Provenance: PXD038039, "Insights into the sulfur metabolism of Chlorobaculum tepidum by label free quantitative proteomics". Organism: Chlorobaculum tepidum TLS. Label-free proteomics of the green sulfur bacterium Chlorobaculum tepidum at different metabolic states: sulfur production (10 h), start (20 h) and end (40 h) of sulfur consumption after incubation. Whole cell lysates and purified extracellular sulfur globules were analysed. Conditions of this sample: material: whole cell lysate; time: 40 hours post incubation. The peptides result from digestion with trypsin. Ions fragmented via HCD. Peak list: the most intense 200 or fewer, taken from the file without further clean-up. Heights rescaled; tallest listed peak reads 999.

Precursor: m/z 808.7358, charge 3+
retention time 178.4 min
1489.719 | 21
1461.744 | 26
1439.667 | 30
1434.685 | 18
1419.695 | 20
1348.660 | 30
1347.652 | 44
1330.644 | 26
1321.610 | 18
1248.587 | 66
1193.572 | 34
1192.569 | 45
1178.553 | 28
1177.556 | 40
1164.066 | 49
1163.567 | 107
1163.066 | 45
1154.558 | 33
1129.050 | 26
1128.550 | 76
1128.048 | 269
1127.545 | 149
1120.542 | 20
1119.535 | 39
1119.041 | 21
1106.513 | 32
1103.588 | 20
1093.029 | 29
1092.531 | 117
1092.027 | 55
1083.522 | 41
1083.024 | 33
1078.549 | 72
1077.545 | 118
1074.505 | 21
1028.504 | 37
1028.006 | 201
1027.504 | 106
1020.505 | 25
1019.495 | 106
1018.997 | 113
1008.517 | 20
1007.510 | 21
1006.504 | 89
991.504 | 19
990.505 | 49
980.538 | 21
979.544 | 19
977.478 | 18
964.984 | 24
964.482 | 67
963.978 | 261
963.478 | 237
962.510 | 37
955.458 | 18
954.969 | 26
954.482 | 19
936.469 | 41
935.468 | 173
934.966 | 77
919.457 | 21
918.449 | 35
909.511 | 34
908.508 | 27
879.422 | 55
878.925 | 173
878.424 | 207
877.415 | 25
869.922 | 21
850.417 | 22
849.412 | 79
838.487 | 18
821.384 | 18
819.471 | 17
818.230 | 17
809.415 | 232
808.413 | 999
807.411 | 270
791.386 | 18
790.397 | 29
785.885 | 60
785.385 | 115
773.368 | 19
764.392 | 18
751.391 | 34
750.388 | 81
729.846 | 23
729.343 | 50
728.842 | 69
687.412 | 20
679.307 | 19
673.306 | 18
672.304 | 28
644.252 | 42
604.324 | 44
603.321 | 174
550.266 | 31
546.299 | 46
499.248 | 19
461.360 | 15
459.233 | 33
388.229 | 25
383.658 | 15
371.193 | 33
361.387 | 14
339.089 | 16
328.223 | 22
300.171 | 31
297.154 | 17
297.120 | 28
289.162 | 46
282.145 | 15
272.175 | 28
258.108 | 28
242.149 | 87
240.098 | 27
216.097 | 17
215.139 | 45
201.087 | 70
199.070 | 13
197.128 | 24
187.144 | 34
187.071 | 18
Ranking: no confident match